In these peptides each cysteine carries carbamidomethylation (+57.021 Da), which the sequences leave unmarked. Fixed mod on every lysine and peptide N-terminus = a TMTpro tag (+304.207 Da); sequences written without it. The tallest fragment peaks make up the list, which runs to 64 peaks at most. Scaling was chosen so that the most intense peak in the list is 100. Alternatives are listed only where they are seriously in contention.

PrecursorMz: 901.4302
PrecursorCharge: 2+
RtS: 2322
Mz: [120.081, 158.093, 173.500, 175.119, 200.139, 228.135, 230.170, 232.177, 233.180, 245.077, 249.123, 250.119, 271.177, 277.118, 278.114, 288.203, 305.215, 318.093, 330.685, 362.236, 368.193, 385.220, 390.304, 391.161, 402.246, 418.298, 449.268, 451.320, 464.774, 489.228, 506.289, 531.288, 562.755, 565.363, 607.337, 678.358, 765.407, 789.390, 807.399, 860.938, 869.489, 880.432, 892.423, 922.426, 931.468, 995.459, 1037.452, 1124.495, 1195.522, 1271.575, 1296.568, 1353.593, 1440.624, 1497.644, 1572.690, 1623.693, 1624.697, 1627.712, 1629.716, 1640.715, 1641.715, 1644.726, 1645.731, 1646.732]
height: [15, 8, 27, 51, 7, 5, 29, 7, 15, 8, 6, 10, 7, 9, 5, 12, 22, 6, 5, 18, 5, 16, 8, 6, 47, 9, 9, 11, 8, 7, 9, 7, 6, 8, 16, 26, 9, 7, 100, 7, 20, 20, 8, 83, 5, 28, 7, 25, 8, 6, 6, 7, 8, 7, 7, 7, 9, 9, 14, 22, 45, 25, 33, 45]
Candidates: {"GSGTASDDEFENLR": "99%"}
Mods: only the fixed ones
Molecular formula: C68[13C]7H117N19[15N]2O30
Precursor mass error: +0.4 ppm
Measured neutral mass: 1800.846 Da
Stretches of unproven order: A5-S6
Ions assigned: immonium F = 120.081 | y1-NH3 = 158.093 | y1 = 175.119 | internal NL-CO = 200.139 | internal NL = 228.135 | internal DE = 245.077 | internal EF-CO = 249.123 | y2-NH3 = 271.177 | internal EF = 277.118 | y2 = 288.203 | tag ion = 305.215 | internal SDD = 318.093 | b1 = 362.236 | y3-NH3 = 385.220 | internal FEN = 391.161 | y3 = 402.246 | b2 = 449.268 | b3 = 506.289 | y4 = 531.288 | b4 = 607.337 | y5 = 678.358 | b6 = 765.407 | y6-H2O = 789.390 | y6 = 807.399 | b7 = 880.432 | prec-H2O++ = 892.423 | y7 = 922.426 | b8 = 995.459 | y8 = 1037.452 | b9 = 1124.495 | y10 = 1195.522 | b10 = 1271.575 | y11 = 1296.568 | y12 = 1353.593 | y13 = 1440.624

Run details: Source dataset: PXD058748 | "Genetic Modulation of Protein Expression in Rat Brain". Sample: Rattus norvegicus. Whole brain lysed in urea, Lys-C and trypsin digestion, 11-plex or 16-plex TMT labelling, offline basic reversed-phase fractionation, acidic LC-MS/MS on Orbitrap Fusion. The sample: material: whole brain. Enzyme used for proteolysis: trypsin. Mass spectrometer: Orbitrap Fusion. Fragmentation method: HCD.